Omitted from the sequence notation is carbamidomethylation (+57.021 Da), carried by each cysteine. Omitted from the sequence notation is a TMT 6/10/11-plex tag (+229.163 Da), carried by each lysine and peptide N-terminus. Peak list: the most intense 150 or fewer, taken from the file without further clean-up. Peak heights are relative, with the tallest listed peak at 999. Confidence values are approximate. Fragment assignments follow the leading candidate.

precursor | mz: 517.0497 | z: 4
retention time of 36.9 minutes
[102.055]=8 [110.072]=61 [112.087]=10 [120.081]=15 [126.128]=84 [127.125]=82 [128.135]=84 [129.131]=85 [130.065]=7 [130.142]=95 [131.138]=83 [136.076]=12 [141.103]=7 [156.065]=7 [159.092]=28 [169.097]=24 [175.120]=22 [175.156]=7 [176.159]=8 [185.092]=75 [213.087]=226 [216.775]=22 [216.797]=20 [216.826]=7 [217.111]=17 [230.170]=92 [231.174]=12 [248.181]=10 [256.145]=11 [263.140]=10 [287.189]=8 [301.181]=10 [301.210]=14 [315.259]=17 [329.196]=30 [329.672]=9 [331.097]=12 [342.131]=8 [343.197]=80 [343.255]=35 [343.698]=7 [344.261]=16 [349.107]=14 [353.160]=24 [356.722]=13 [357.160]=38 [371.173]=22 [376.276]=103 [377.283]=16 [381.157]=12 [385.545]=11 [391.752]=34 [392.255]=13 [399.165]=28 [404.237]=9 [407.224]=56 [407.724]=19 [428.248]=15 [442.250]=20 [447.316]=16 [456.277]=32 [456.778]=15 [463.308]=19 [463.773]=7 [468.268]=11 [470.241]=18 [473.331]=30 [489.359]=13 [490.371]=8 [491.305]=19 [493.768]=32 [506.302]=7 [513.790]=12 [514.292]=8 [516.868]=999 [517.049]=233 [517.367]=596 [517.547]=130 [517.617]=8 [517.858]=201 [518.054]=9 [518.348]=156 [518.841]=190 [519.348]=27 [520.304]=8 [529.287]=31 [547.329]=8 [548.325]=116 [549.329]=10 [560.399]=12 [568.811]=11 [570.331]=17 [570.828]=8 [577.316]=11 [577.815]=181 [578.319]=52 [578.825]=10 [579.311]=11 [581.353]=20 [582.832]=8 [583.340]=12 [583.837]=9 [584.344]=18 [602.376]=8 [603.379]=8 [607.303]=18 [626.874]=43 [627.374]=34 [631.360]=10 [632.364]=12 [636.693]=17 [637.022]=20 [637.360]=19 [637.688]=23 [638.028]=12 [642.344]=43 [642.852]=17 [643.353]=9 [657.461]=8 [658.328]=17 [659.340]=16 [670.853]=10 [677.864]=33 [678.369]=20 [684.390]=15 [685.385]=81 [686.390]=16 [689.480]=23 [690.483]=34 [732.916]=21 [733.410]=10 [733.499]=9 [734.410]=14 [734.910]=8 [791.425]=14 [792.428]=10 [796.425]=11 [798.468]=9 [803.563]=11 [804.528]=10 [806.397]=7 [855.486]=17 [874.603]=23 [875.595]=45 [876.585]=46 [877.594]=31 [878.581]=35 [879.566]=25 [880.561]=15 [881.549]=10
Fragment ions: 175.120 y1; 329.196 y3; 391.752 y7++; 456.277 y8++; 513.790 y9++; 570.331 y10++; 626.874 y11++; 684.390 y12++; 732.916 y13++; 301.181 b3++; 407.224 b5++; 463.773 b6++; 520.304 b7++; 577.815 b8++; 642.344 b9++; 677.864 b10++; 734.410 b11++; 468.268 y4-NH3; 581.353 y5-NH3; 584.344 b3-NH3; 796.425 b5-NH3; 568.811 b8-H2O++; 517.049 p++++; 102.055 E immonium; 112.087 R-NH3 immonium; 230.170 intact tag; 126.128 reporter; 127.125 reporter; 128.135 reporter; 129.131 reporter; 130.142 reporter; 131.138 reporter; 231.174 intact tag 13C; 392.255 y7++ 13C; 407.724 b5++ 13C; 456.778 y8++ 13C; 514.292 y9++ 13C; 570.828 y10++ 13C; 578.319 b8++ 13C; 578.825 b8++ 13C2; 627.374 y11++ 13C; 642.852 b9++ 13C; 643.353 b9++ 13C2; 678.369 b10++ 13C; 734.910 b11++ 13C
Top hit: TNRPDLIDEALLRPGR, secure, 99%
PTMs: only the fixed ones; Backbone bonds with an ion: 11 of 15; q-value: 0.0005; Peptide ends: one end was not made by the enzyme

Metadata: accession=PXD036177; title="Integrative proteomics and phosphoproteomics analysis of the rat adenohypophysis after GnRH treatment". Sampled organism(s): Rattus norvegicus. Sample details: material: adenohypophysis; multiplexed conditions: negative control and GnRH (gonadorelin) treated. The protein sample was treated with trypsin for digestion. MS2 spectra: HCD, acquired on Q Exactive HF.